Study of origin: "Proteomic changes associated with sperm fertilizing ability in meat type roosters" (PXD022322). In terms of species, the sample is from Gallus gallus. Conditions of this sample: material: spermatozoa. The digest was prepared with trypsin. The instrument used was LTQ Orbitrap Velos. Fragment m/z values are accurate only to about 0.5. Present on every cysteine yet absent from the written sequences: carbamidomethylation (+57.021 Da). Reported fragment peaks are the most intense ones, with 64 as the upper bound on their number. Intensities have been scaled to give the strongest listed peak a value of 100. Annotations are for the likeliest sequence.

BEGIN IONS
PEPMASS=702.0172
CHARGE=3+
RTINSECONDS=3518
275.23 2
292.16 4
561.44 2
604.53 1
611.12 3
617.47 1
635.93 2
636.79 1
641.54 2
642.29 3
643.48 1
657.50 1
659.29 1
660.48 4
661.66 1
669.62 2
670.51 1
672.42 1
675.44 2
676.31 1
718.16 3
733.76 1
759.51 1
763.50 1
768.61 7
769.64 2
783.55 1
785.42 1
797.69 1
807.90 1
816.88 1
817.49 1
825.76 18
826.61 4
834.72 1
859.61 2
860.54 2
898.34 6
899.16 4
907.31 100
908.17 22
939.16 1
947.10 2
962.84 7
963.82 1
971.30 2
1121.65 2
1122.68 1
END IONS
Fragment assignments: 561.44 y10(2+), 611.12 y11(2+) +V, 660.48 y12(2+) +V, 718.16 y13(2+) +D, 768.61 y14(2+) +T, 825.76 y15(2+) +N, 907.31 y16(2+) +Y, 292.16 b2 +YQ
Peptide call: YQYNTDVVFDSEGKLVAR (prob. 99%)
Mods: none; Mass error: +1.2 ppm; Bond coverage: 7 of 17